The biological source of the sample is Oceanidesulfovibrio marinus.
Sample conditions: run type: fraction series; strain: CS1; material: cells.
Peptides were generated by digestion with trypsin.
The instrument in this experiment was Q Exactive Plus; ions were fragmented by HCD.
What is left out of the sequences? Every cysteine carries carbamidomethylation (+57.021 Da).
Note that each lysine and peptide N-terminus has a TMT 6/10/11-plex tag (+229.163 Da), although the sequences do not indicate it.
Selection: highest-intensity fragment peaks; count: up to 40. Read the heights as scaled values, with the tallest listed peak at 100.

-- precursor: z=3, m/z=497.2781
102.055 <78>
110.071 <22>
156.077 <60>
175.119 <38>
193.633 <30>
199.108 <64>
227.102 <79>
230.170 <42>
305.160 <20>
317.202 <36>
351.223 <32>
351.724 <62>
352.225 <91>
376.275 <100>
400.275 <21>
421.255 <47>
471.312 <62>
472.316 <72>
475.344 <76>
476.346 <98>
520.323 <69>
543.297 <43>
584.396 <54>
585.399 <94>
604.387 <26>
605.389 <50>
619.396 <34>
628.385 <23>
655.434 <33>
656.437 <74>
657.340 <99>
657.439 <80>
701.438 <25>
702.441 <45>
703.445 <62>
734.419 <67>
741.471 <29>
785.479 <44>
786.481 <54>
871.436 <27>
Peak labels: 175.12 (y1 +R); 421.26 (y3 +VF); 520.32 (y4 +V); 619.40 (y5 +V); 734.42 (y6 +D); 317.20 (b1 +S); 543.30 (b3 +PE); 657.34 (b4 +N); 871.44 (b6 +VD); 305.16 (y2-17); 102.06 (imm E); 230.17 (cleaved tag)
Match: SPENVDVVVFR
Estimated confidence: almost certain, 99%
PTMs: only the fixed ones
Elemental formula: C64[13C]4H109N16[15N]O20
Bonds covered: 8 of 10
Order not shown by the fragments: P2-E3, V9-F10